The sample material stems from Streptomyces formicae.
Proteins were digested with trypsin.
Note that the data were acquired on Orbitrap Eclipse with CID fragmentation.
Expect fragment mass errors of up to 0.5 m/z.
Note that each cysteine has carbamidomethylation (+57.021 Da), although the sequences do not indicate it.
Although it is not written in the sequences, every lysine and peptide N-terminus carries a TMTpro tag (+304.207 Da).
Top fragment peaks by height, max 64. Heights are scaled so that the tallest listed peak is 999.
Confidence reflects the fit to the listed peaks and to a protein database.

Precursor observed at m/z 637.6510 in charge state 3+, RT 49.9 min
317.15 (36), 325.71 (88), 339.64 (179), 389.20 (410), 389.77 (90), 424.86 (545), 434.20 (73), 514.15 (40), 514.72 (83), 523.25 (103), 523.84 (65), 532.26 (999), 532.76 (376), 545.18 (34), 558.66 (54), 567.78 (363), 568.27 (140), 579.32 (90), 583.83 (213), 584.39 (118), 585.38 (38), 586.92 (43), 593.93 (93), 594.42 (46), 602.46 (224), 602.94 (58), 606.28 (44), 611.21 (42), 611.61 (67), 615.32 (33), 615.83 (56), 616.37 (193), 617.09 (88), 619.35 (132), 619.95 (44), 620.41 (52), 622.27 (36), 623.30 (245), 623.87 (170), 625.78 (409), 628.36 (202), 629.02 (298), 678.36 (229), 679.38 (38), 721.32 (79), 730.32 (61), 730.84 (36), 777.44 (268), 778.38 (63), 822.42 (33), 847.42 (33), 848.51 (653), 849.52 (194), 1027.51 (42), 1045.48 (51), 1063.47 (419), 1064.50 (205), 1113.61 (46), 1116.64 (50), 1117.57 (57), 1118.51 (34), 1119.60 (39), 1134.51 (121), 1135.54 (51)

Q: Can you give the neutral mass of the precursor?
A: (m/z − 1.00728) × 3 = 1909.931 Da.

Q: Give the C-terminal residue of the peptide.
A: It is arginine (R).

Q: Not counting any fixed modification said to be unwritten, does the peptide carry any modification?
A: No reportable modification.

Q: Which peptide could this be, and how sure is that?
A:
1) CNVVAPGSTDTAMQR	99%

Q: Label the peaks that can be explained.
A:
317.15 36 ?
325.71 88 ?
339.64 179 b3++
389.20 410 b4++
389.77 90 ?
424.86 545 b5++
434.20 73 y3
514.15 40 ?
514.72 83 ?
523.25 103 y10-H2O++
523.84 65 ?
532.26 999 y10++
532.76 376 ?
545.18 34 ?
558.66 54 ?
567.78 363 y11++
568.27 140 ?
579.32 90 b2
583.83 213 ?
584.39 118 ?
585.38 38 ?
586.92 43 b9-H2O++
593.93 93 ?
594.42 46 ?
602.46 224 ?
602.94 58 ?
606.28 44 y5
611.21 42 ?
611.61 67 ?
615.32 33 ?
615.83 56 ?
616.37 193 ?
617.09 88 ?
619.35 132 ?
619.95 44 ?
620.41 52 ?
622.27 36 ?
623.30 245 ?
623.87 170 ?
625.78 409 ?
628.36 202 ?
629.02 298 ?
678.36 229 b3
679.38 38 b3 13C
721.32 79 y6
730.32 61 b12-H2O++
730.84 36 ?
777.44 268 b4
778.38 63 b4 13C
822.42 33 y7
847.42 33 ?
848.51 653 b5
849.52 194 b5 13C
1027.51 42 ?
1045.48 51 y10-H2O
1063.47 419 y10
1064.50 205 y10 13C
1113.61 46 ?
1116.64 50 ?
1117.57 57 ?
1118.51 34 ?
1119.60 39 ?
1134.51 121 y11
1135.54 51 y11 13C

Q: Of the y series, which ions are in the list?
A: y3, y5, y6, y7, y10 and y11.

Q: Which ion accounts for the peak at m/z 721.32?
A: The ion y6 gives the peak at m/z 721.32; it corresponds to the last 6 residues (DTAMQR), charge 1+.

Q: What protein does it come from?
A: 2,3-dihydro-2,3-dihydroxybenzoate dehydrogenase (KY5_3428, A0A291QA94), residues 185 to 199.

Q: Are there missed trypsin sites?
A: None were missed.